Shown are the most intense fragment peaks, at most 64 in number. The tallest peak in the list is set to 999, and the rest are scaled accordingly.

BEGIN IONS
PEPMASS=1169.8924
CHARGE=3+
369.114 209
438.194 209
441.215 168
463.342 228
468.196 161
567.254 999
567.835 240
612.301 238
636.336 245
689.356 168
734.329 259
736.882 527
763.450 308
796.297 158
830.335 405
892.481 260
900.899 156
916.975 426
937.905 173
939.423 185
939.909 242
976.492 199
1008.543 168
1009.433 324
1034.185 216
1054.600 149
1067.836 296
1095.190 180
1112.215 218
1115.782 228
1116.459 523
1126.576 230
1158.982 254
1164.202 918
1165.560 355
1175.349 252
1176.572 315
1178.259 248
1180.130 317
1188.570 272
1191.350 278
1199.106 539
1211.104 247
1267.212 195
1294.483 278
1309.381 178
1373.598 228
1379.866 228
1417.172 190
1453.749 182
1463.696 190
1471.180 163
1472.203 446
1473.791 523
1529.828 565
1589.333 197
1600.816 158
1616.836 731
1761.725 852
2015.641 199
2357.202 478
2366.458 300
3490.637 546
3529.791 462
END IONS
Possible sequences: {"C(+39.99)PAGVVPAC(+57.02)HNSEDTVTISGPQAAVNEFVEQLK": "35%", "something else": "65%"}
Measured neutral mass: 3506.655 Da
Labelled peaks: {"567.254": "b6", "1164.202": "parent-NH3^3+", "1761.725": "b17-NH3", "1616.836": "y15", "736.882": "y13^2+", "830.335": "b16-H2O^2+", "1009.433": "b20-H2O^2+", "892.481": "y7", "937.905": "b18-NH3^2+", "1471.180": "y27^2+", "468.196": "b5"}

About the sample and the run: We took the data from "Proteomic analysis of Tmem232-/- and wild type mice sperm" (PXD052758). Material from Mus musculus was analysed. Sample details: material: sperm from caudal epididymis; time: 8 weeks old; multiplexed genotypes: Tmem232 knockout and wild type. Digestion of the proteins employed trypsin. Instrument of acquisition: timsTOF Pro. Charge deconvolution was applied to those fragments whose charge was readable.